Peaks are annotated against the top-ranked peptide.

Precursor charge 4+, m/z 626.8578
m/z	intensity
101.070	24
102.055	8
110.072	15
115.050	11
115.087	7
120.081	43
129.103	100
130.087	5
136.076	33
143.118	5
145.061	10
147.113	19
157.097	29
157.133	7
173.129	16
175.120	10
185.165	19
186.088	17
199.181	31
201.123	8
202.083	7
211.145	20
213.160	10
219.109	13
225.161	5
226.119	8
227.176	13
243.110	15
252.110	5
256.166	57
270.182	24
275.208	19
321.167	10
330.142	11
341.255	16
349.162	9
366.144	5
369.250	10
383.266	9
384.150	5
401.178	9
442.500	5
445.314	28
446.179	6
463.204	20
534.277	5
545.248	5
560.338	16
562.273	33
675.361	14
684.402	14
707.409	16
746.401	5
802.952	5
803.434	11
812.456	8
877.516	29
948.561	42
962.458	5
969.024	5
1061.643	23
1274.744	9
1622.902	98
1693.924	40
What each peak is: 101.070 [immonium Q]; 110.072 [immonium H]; 115.050 [GG internal]; 120.081 [immonium F]; 129.103 [a2]; 130.087 [y1-17]; 145.061 [SG internal]; 147.113 [y1]; 157.097 [b2]; 173.129 [LS-28 internal]; 185.165 [VI-28 internal]; 186.088 [GQ internal]; 199.181 [IL-28 internal]; 201.123 [LS internal]; 202.083 [SGG internal]; 213.160 [VI internal]; 226.119 [APG internal]; 227.176 [IL internal]; 243.110 [GGQ internal]; 252.110 [HN internal]; 256.166 [b3]; 270.182 [GVI internal]; 275.208 [y2]; 330.142 [SGGQ internal]; 341.255 [a4]; 349.162 [PGGH internal]; 369.250 [b4]; 383.266 [GVIL internal]; 445.314 [y4]; 463.204 [PGGHN internal]; 560.338 [y5]; 562.273 [PGGHNV internal]; 707.409 [y6]; 802.952 [y16-18^2]; 877.516 [y8]; 948.561 [y9]; 1061.643 [y10]; 1274.744 [y12]; 1622.902 [y16]
Rank 1: VGVILSGGQAPGGHNVIAGLFDGLKK
Reliability: 99%
Also possible: none
Modified residues: none | Chemical formula: C113H186N32O32 | Monoisotopic mass: 2503.3911 Da | Matched intensity: 77% | Backbone bonds with an ion: 13 of 25 | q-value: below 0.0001

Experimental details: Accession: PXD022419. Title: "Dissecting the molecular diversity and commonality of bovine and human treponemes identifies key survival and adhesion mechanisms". Sample conditions: material: cell pellet. The protease used was trypsin. Instrument for these spectra: Q Exactive.